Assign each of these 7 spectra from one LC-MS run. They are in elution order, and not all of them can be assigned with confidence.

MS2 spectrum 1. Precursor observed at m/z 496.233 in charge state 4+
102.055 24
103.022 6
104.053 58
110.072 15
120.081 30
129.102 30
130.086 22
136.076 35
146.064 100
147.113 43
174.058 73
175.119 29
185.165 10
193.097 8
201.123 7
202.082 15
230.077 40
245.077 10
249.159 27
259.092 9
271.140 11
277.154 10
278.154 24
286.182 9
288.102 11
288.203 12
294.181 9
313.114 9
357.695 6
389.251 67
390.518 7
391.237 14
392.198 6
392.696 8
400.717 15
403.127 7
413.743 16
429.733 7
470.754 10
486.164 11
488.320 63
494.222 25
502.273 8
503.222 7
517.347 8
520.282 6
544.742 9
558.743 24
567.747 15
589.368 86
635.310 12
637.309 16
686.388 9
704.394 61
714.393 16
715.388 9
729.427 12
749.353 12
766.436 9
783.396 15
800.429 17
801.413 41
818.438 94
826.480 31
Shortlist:
- EELIHHMDEVNDELMK	99%
Monoisotopic mass: 1980.8921 Da; Backbone bonds with an ion: 9 of 15; Protein match: Epidermal growth factor receptor kinase substrate 8-like protein 2 (Eps8l2, Q99K30); Residues: 587-602
Explained peaks:
104.053	imm(M)
147.113	y1
129.102	y1-18
494.222	b8-18^2
558.743	b9-18^2
278.154	y2
102.055	a1
130.086	y1-17
110.072	imm(H)
567.747	b9^2
391.237	y3
749.353	y6
635.310	y5
259.092	b2
502.273	y4-18
503.222	b8^2
520.282	y4

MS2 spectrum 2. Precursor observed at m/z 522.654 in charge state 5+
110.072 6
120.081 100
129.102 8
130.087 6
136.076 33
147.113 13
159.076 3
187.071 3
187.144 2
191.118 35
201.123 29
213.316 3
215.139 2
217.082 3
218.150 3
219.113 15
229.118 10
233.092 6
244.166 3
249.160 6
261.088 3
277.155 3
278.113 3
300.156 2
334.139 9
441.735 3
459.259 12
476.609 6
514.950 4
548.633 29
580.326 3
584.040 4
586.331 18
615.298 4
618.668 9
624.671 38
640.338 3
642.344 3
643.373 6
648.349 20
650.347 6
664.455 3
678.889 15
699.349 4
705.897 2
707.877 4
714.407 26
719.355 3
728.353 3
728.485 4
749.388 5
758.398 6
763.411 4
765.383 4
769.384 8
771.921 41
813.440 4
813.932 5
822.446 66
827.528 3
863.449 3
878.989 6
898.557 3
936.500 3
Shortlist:
- YNPTWHCIVGRNFGSYVTHETK	60%
Explained peaks:
120.081	imm(F)
136.076	imm(Y)
147.113	y1
129.102	y1-18
130.087	y1-17
110.072	imm(H)
615.298	y5
278.113	b2
261.088	b2-17

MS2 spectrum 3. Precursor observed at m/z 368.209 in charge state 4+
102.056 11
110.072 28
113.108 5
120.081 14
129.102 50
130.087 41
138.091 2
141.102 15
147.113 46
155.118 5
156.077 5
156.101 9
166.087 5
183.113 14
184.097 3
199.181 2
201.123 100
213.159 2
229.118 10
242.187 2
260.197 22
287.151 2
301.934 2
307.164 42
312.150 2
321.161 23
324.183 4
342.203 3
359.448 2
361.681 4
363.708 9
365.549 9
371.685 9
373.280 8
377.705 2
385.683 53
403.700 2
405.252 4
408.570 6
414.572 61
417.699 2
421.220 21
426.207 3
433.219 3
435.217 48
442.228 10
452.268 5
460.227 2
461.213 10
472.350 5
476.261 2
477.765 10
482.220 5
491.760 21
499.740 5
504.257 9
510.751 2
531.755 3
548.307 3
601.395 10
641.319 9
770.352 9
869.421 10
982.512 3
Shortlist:
- DLFREAHEVILK	99%
Monoisotopic mass: 1468.8038 Da; Backbone bonds with an ion: 9 of 11; Protein match: Glutathione S-transferase theta-1 (Gstt1, Q64471); Residues: 205-216
Explained peaks:
201.123	a2
414.572	y10^3
129.102	y1-18
435.217	b7^2
147.113	y1
130.087	y1-17
110.072	imm(H)
260.197	y2
120.081	imm(F)
102.056	imm(E)
601.395	y5
229.118	b2
869.421	b7
363.708	p-18^4
504.257	int(FREA)
365.549	y9^3
373.280	y3
472.350	y4
452.268	y11^3
499.740	b8^2
405.252	y7^2
433.219	int(FRE)
342.203	int(EVI)
426.207	b7-18^2
213.159	int(VI)
242.187	y2-18

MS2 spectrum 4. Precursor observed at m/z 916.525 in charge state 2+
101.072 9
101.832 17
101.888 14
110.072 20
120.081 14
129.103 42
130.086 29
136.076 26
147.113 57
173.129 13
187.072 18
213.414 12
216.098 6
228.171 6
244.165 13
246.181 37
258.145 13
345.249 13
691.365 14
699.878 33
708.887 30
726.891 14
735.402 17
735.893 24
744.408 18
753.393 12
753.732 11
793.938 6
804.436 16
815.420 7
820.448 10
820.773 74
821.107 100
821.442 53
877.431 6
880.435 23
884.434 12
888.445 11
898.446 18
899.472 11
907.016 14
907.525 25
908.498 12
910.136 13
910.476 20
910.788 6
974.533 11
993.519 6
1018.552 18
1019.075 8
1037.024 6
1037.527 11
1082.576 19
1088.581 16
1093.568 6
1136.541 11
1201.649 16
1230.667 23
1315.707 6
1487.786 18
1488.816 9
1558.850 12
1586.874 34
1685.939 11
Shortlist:
- SINSRVFIGNLNTAVVK	99%
Monoisotopic mass: 1831.0316 Da; Backbone bonds with an ion: 9 of 16; Protein match: RNA-binding protein Raly (Raly, Q64012); Residues: 18-34
Explained peaks:
147.113	y1
129.103	y1-18
246.181	y2
1586.874	b15
699.878	b13-18^2
708.887	b13^2
130.086	y1-17
907.525	p-18^2
735.893	b14-17^2
744.408	b14^2
1487.786	b14
735.402	b14-18^2
1088.581	b10
1201.649	b11
804.436	b7
120.081	imm(F)
345.249	y3
173.129	a2
1685.939	b16
974.533	b9
793.938	b15^2
228.171	y2-18
1315.707	b12

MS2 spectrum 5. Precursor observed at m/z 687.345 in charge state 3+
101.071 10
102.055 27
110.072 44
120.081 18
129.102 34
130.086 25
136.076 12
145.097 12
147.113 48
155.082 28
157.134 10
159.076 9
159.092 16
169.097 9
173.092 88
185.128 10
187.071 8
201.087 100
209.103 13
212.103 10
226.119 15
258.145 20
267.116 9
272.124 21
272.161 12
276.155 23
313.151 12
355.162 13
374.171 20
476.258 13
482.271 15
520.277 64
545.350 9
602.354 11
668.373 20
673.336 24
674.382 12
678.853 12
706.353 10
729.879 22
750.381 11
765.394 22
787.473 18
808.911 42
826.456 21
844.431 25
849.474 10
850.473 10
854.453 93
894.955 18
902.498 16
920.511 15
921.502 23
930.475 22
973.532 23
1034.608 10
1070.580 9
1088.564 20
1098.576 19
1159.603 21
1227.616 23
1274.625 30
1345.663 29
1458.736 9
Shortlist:
- AEATASALADADADLEERLK	99%
Monoisotopic mass: 2059.0069 Da; Backbone bonds with an ion: 16 of 19; Protein match: Charged multivesicular body protein 2a (Chmp2a, Q9DB34); Residues: 198-217
Explained peaks:
201.087	b2
173.092	a2
147.113	y1
808.911	y15^2
129.102	y1-18
1274.625	y11
1345.663	y12
102.055	imm(E)
130.086	y1-17
844.431	y16^2
673.336	y12^2
973.532	y8
930.475	y18^2
729.879	y13^2
765.394	y14^2
1159.603	y10
272.124	b3
1088.564	y9
894.955	y17^2
787.473	y6
902.498	y7
355.162	b4-18
674.382	y5
272.161	int(SAL)
157.134	int(AL-28)
185.128	int(AL)
545.350	y4
1458.736	y13
159.076	int(AS)
187.071	int(AD)

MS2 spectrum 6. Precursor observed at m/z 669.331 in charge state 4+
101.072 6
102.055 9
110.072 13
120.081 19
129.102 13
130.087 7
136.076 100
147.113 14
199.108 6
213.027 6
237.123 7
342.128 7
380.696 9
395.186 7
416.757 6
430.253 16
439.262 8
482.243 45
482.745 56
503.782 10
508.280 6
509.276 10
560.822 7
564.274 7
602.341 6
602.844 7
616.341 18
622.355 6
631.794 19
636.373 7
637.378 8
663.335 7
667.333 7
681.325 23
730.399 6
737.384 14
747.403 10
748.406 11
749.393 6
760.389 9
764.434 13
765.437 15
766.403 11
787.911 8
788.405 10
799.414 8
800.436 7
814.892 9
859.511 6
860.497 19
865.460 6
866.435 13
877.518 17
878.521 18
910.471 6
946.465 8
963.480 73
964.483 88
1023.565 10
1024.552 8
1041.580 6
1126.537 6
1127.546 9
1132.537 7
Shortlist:
- IRRNEDEEGYVPTSYVEVYLDK	90%
Monoisotopic mass: 2673.2922 Da; Backbone bonds with an ion: 6 of 21; Protein match: Formin-binding protein 1 (Fnbp1, Q80TY0); Residues: 590-611
Explained peaks:
136.076	imm(Y)
681.325	b11^2
631.794	b10^2
147.113	y1
129.102	y1-18
766.403	y6
788.405	y13^2
814.892	b14-18^2
102.055	imm(E)
130.087	y1-17
865.460	y7
Probably mixed in: QLKPPAELYPEDINTFK (3+), giving y4 509.276, y5 622.355, y6 737.384, b7 764.434, b8 877.518, y8 963.480, y9 1126.537

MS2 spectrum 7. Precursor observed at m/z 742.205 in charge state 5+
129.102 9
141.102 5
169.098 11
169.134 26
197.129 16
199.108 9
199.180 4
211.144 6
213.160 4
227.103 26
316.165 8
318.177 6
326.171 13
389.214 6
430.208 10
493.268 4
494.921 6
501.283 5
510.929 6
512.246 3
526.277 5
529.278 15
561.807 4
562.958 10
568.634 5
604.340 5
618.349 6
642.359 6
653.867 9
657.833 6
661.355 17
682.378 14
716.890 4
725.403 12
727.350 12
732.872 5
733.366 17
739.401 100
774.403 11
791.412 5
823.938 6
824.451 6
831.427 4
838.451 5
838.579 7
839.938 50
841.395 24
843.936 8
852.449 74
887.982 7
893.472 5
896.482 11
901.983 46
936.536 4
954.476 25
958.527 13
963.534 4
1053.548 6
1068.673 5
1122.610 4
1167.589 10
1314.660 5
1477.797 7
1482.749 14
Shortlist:
- GVPLYRHIADLAGNPEVILPVPAFNVINGGSHAGNK	99%
Monoisotopic mass: 3705.9743 Da; Backbone bonds with an ion: 21 of 35
Explained peaks:
739.401	b14^2
852.449	b16^2
839.938	y17^2
901.983	b17^2
227.103	int(PE)
169.134	int(VP-28)
954.476	y10
841.395	y9
733.366	y15-17^2
197.129	int(VP)
529.278	int(PAFNV)
1482.749	y15
682.378	b13^2
958.527	b18^2
326.171	int(PEV)
727.350	y8
896.482	y18^2
169.098	int(PA)
430.208	int(PAFN)
1167.589	y12
653.867	b12^2
129.102	a2
199.108	int(PE-28)
843.936	b16-17^2
316.165	int(PAF)
1477.797	b14
389.214	y4
1053.548	y11
494.921	y15^3
642.359	int(PAFNVI)
318.177	y3
211.144	int(PL)
657.833	y13^2
618.349	b11^2
791.412	y16^2
1314.660	y13
568.634	b16^3
732.872	y15-18^2
141.102	int(PA-28)
526.277	y5
893.472	b17-17^2
936.536	b8
831.427	y17-17^2
561.807	b10^2
1122.610	b10
213.160	int(VI)
493.268	b14^3

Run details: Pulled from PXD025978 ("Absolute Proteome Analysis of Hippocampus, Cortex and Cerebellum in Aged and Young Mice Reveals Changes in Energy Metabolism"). Material from Mus musculus was analysed. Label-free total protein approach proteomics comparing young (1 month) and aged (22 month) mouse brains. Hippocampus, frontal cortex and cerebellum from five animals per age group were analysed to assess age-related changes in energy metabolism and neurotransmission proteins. Experimental condition: strain: C57BL/10J; extract: SDS lysate, MED FASP LysC and trypsin digest. The digesting enzyme was trypsin. Measured on Q Exactive HF (HCD).